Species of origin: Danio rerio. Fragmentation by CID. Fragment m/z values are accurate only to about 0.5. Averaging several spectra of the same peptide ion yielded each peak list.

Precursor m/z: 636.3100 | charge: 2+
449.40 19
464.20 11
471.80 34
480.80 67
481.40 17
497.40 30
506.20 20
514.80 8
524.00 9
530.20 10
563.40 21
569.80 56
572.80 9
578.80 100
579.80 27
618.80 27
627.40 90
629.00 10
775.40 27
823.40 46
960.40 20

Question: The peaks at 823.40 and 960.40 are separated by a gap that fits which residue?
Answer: Taking the difference yields 137.00, in agreement with histidine (H), residue mass 137.06.

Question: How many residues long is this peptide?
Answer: The peptide is 11 residues long.

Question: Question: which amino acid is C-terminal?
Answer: That is lysine (K).

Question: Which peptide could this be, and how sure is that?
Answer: DPVHPNDHVNK 99%

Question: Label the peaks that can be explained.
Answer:
  449.40 b4
  480.80 y8(2+)
  497.40 y4
  530.20 y9(2+)
  563.40 b10(2+)
  578.80 y10(2+)
  627.40 prec-H2O(2+)
  775.40 b7
  823.40 y7
  960.40 y8

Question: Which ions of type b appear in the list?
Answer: b4, b7 and b10.

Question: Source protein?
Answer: Fumarate hydratase, mitochondrial (fh, Q7SX99), residues 172 to 182.

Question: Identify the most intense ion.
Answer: You are looking at y10(2+) at m/z 578.80, which corresponds to the last 10 residues (PVHPNDHVNK), charge 2+.